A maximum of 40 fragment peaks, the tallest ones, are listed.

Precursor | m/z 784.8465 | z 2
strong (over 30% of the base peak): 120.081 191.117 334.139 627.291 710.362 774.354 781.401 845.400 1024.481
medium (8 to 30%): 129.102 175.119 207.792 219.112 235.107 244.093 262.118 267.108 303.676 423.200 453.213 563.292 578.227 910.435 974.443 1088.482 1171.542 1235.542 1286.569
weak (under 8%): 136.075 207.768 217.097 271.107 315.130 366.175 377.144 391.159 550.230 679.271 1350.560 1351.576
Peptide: FADFNEAFGFM[Oxidation]TR, 0.99
Monoisotopic mass: 1567.6766 Da
Precursor mass error: +1.2 ppm
Explained intensity: 84%
Cleavages seen: 9 of 12
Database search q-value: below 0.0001
Observed mass: 1567.678 Da
Peaks accounted for: {"175.119": "y1", "423.200": "y3", "627.291": "y5", "774.354": "y6", "845.400": "y7", "974.443": "y8", "1088.482": "y9", "1235.542": "y10", "1350.560": "y11", "219.112": "b2", "334.139": "b3", "563.292": "y5-64", "710.362": "y6-64", "781.401": "y7-64", "910.435": "y8-64", "1024.481": "y9-64", "578.227": "b5-17", "191.117": "a2", "244.093": "internal NE", "262.118": "internal FN", "315.130": "internal NEA", "377.144": "internal DFN", "391.159": "internal FNE", "120.081": "immonium F"}

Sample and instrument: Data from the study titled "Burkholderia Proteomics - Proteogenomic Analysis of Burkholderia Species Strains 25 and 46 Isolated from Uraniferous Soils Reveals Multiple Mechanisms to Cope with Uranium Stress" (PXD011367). Derived from Burkholderia sp. H5.7(2011). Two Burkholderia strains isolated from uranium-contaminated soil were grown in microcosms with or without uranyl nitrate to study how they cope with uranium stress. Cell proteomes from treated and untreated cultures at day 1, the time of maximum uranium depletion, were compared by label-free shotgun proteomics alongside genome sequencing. Recorded for this sample: strain: SRS-46; genome: SAMN08567954; material: cells; treatment: untreated (no uranium); dose: 0 µM uranium; time: 1 day; medium: 4 M medium with 0.04% yeast extract. The peptides come from proteins digested with trypsin. The spectra were recorded on Q Exactive.